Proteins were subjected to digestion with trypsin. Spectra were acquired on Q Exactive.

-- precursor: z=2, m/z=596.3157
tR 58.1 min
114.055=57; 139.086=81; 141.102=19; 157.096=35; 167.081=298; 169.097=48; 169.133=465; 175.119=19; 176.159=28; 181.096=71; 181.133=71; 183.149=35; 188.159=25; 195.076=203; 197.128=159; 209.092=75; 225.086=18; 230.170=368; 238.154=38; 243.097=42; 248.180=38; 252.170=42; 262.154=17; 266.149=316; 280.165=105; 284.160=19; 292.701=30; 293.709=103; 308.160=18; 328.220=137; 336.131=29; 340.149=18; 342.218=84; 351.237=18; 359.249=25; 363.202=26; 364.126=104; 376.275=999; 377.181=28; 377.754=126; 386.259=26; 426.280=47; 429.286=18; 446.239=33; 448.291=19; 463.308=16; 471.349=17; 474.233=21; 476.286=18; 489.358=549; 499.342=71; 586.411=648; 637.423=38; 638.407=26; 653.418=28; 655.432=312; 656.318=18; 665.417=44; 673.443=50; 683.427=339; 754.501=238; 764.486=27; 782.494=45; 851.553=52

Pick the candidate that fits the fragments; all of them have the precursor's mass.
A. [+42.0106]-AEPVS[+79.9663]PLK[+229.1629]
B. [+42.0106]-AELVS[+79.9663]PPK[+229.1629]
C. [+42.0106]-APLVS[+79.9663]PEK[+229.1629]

Pick A, [+42.0106]-AEPVS[+79.9663]PLK[+229.1629].

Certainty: 99%
Assignments: 114.06: b1, 169.13: internal-PV-CO, 197.13: internal-PV, 225.09: b2-H2O, 230.17: tag ion, 243.10: b2, 328.22: y4-H3PO4++, 340.15: b3, 359.25: y1-NH3, 364.13: internal-PVS[+79.9663], 376.28: y1, 377.75: y5-H3PO4++, 426.28: y6-H3PO4++, 471.35: y2-H2O, 489.36: y2, 586.41: y3, 655.43: y4-H3PO4, 754.50: y5-H3PO4, 851.55: y6-H3PO4